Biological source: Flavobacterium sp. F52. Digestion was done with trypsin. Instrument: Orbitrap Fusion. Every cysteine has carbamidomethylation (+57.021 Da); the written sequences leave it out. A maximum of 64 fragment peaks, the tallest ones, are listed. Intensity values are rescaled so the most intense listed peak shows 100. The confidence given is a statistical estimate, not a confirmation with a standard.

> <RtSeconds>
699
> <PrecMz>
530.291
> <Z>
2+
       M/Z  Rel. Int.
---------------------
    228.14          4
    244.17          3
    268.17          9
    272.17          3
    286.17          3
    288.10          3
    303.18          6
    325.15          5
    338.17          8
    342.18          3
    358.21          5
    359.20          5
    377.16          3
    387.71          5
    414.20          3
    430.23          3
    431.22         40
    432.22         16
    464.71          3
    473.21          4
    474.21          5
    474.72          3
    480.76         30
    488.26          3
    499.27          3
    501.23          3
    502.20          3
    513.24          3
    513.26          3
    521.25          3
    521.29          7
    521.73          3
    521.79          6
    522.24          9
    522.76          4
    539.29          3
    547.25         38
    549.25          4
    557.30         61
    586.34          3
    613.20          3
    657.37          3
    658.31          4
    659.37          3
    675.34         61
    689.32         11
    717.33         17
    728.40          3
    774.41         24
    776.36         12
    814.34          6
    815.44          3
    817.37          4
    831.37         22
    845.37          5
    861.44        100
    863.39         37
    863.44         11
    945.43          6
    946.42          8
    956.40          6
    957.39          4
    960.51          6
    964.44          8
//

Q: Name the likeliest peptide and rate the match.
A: VVSVKDEAGR (99%)

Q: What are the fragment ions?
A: b3-H2O (268.17) | b3 (286.17) | y3 (303.18) | y6(2+) (338.17) | y7(2+) (387.71) | internal SVKD (430.23) | y8(2+) (431.22) | y4 (432.22) | y9(2+) (480.76) | y5 (547.25) | y6-NH3 (658.31) | y6 (675.34) | y7 (774.41) | y8 (861.44) | y9 (960.51)
Probably co-isolated: LNNCPTSPR, 2+, precursor 529.75. Ions: y2 (272.17) | b3 (342.18) | y3 (359.20) | b4 (502.20) | y5 (557.30) | y6 (717.33) | y7 (831.37)